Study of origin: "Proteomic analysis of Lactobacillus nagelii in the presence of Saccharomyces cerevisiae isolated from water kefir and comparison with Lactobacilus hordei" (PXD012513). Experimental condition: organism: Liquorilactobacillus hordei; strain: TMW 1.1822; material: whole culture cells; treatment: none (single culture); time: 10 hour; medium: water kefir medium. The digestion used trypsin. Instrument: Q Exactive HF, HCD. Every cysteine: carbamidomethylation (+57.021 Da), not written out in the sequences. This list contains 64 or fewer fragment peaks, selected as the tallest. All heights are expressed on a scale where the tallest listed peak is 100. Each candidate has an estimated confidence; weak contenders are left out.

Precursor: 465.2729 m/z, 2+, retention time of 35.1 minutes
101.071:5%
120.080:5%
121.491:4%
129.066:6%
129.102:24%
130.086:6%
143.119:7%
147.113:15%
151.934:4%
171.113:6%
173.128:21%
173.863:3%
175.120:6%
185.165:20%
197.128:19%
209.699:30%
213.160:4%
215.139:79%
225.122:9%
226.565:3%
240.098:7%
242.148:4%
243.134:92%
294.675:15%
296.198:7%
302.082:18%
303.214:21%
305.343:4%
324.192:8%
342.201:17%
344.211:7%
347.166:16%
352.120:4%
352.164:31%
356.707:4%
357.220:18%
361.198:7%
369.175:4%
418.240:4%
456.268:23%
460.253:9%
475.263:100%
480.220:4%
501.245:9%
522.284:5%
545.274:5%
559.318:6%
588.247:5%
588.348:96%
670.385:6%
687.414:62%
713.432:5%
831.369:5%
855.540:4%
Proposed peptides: {"ELVIGDRK": "almost certain"}
PTMs: none | Molecular formula: C40H72N12O13 | Monoisotopic mass: 928.5342 Da | Bonds covered: 6 of 7 | Precursor neutral mass: 928.531 Da
Annotation: 129.102 (y(1)-H2O), 130.086 (y(1)-NH3), 143.119 (int(IG-CO)), 147.113 (y(1)), 171.113 (int(IG)), 185.165 (int(LV-CO)), 213.160 (int(LV)), 215.139 (a(2)), 225.122 (b(2)-H2O), 243.134 (b(2)), 294.675 (y(5)²⁺), 303.214 (y(2)), 324.192 (b(3)-H2O), 342.201 (b(3)), 344.211 (y(6)²⁺), 418.240 (y(3)), 456.268 (prec-H2O²⁺), 475.263 (y(4)), 588.348 (y(5)), 670.385 (y(6)-NH3), 687.414 (y(6))